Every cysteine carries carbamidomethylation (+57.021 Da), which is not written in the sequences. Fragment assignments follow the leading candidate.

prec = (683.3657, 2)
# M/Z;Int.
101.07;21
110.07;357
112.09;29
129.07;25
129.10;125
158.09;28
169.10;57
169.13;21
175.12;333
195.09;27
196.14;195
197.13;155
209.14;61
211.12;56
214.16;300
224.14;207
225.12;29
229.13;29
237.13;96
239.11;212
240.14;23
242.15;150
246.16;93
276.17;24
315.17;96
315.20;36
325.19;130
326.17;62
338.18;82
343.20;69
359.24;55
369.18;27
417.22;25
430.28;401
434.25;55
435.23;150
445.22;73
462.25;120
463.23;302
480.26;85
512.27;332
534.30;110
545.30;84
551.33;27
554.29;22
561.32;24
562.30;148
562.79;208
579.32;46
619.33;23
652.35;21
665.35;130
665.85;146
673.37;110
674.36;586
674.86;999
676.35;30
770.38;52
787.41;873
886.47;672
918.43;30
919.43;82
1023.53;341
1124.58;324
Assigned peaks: 175.12 -> y(1), 246.16 -> y(2), 359.24 -> y(3), 430.28 -> y(4), 545.30 -> y(5), 673.37 -> y(6), 787.41 -> y(7), 886.47 -> y(8), 1023.53 -> y(9), 512.27 -> y(9)++, 1124.58 -> y(10), 562.79 -> y(10)++, 619.33 -> y(11)++, 242.15 -> b(2), 343.20 -> b(3), 480.26 -> b(4), 579.32 -> b(5), 158.09 -> y(1)-NH3, 229.13 -> y(2)-NH3, 770.38 -> y(7)-NH3, 554.29 -> y(10)-NH3++, 224.14 -> b(2)-H2O, 225.12 -> b(2)-NH3, 325.19 -> b(3)-H2O, 326.17 -> b(3)-NH3, 462.25 -> b(4)-H2O, 463.23 -> b(4)-NH3, 561.32 -> b(5)-H2O, 562.30 -> b(5)-NH3, 676.35 -> b(6)-NH3, 338.18 -> b(6)-H2O++, 918.43 -> b(8)-H2O, 919.43 -> b(8)-NH3, 101.07 -> a(1), 214.16 -> a(2), 315.20 -> a(3), 551.33 -> a(5), 674.36 -> p-H2O++, 674.86 -> p-NH3++, 209.14 -> internal HV-CO, 211.12 -> internal TH-CO, 237.13 -> internal HV, 239.11 -> internal TH, 110.07 -> immonium H, 112.09 -> immonium R-NH3
Leading candidate: QLTHVNQDALAR, probability 99%
Precursor error: +0.6 ppm
Explained intensity: 85%
Backbone bonds with an ion: 11 of 11
Observed mass: 1364.717 Da

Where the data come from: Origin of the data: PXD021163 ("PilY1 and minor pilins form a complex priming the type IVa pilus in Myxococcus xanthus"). The sample comes from Myxococcus xanthus DK 1622. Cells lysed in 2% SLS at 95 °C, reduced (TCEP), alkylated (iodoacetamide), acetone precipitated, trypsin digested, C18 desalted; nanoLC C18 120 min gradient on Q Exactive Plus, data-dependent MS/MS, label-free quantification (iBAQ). Sample details: strain: DK1622 derivative. Protease used: trypsin.